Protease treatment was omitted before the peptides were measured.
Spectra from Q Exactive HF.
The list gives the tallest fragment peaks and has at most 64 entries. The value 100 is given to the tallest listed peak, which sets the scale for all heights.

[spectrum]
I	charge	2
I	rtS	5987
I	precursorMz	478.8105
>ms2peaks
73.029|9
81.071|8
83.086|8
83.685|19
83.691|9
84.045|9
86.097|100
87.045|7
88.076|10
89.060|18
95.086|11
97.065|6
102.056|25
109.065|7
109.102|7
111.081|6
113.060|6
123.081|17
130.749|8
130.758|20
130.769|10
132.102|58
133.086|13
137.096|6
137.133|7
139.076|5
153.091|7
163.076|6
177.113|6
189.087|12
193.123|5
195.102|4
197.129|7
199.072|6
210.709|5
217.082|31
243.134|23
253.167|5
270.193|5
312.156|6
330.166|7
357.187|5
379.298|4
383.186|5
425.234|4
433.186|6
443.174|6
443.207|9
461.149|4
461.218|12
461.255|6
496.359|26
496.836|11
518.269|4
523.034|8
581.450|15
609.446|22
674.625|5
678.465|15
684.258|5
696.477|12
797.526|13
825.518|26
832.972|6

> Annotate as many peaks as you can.
y1+ (132.10); y4+ (461.26); b2+ (270.19); b4+ (496.36); b5+ (609.45); b6+ (696.48); b7+ (825.52); y2-H2O+ (243.13); y3-H2O+ (330.17); b2-NH3+ (253.17); b6-H2O+ (678.47); a5+ (581.45); a7+ (797.53); E-H2O immonium (84.05); L/I immonium (86.10); E immonium (102.06)

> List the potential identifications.
LRLIISEL
Estimated confidence: fairly high, 95%
Lower-ranked matches: -

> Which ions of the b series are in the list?
b2, b4, b5, b6 and b7.

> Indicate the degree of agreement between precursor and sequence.
The calculated m/z comes out at 478.8106, for an error of -0.2 ppm.